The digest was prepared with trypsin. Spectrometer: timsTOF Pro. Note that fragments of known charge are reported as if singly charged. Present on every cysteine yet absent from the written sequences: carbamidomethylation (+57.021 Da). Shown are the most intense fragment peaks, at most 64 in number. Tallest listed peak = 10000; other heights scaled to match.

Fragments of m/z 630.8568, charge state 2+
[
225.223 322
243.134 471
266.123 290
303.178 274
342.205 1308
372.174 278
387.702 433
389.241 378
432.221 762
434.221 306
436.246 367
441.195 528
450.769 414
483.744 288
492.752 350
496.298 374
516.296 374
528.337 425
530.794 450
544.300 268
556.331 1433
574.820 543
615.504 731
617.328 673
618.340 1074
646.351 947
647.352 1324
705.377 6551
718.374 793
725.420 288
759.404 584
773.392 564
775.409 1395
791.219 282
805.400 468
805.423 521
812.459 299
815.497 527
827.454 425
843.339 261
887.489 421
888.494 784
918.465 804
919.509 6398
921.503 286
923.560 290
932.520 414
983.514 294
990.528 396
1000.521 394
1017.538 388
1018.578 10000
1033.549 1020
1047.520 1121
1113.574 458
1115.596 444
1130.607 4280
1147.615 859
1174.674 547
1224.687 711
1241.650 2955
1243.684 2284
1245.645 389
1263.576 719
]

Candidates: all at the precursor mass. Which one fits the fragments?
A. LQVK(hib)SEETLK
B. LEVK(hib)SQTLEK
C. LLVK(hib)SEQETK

Choice B (LEVK(hib)SQTLEK). b and y ions matched: 1 for A, 9 for B and 1 for C.

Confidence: fairly confident
Annotation:
  389.241 y3 +LEK
  618.340 y5 +QT
  705.377 y6 +S
  919.509 y7 +K(hib)
  1018.578 y8 +V
  1147.615 y9 +E
  243.134 b2 +LE
  342.205 b3 +V
  556.331 b4 +K(hib)
  1130.607 y9-NH3
  528.337 a4